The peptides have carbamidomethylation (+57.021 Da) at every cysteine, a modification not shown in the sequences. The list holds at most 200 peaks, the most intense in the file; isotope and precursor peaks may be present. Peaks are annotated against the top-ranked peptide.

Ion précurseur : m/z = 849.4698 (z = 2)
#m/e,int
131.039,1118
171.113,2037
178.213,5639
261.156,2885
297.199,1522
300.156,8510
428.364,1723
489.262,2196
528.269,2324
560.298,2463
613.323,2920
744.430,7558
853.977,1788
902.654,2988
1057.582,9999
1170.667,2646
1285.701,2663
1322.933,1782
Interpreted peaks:
- 171.113: b2
- 261.156: y2
- 300.156: b3
- 489.262: y4
- 528.269: b5
- 560.298: y5
- 744.430: y7
- 1057.582: y10
- 1170.667: y11
- 1285.701: y12
Hits: {"LGELDLAEIALADLNK": "99%"}
Modifications: none | Elemental formula: C75H128N18O26 | Calculated mass: 1696.9247 Da | Precursor error: +0.2 ppm | Protein: Leucine-rich PPR motif-containing protein, mitochondrial-like (LOC113501818, A0A7E5WDZ9) | Species: Trichoplusia ni | Observed mass: 1696.925 Da

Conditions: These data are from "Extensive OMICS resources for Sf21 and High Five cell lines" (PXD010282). The study covers Spodoptera frugiperda and Trichoplusia ni. Sample details: strain: High Five; material: cells; extract: tryptic peptides, high pH reversed-phase prefractionated; method: MaxQuant Andromeda peak list, HCD FTMS. enzyme=trypsin. Fragment peaks have been charge-reduced to 1+ wherever their charge could be determined.